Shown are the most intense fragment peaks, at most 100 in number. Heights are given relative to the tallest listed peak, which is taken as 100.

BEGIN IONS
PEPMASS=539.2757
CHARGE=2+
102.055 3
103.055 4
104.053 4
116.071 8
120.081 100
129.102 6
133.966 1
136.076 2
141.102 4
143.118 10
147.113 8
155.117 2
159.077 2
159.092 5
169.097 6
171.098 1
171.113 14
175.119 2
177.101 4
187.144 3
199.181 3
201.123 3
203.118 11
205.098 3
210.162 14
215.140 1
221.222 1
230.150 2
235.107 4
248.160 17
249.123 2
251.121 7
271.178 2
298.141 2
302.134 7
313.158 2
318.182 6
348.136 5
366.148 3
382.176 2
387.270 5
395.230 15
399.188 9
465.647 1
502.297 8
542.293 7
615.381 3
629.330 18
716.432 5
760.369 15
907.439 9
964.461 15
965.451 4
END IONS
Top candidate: LGFMSFFTK
Confidence in the match: firm, 99%
Elemental formula: C53H76N10O12S
Monoisotopic mass: 1076.5365 Da
Bonds covered: 8 of 8
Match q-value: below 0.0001
Source protein: Dihydrolipoyllysine-residue succinyltransferase component of 2-oxoglutarate dehydrogenase complex (odhB, P16263)
Protein positions: 243-251
Protein's organism: Bacillus subtilis
Interpreted peaks:
147.113 y1
248.160 y2
395.230 y3
542.293 y4
629.330 y5
760.369 y6
907.439 y7
964.461 y8
171.113 b2
318.182 b3
129.102 y1-18
230.150 y2-18
143.118 a2
177.101 internal-GF-28
205.098 internal-GF
235.107 internal-SF
249.123 internal-FT
348.136 internal-FMS-18
366.148 internal-FMS
382.176 internal-SFF
104.053 imm. M
120.081 imm. F

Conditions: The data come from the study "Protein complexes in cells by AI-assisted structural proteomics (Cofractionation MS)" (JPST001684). The sample originates from Bacillus subtilis subsp. subtilis str. 168. Sample details: strain: 168. Protease used: trypsin. Acquisition instrument: Q Exactive.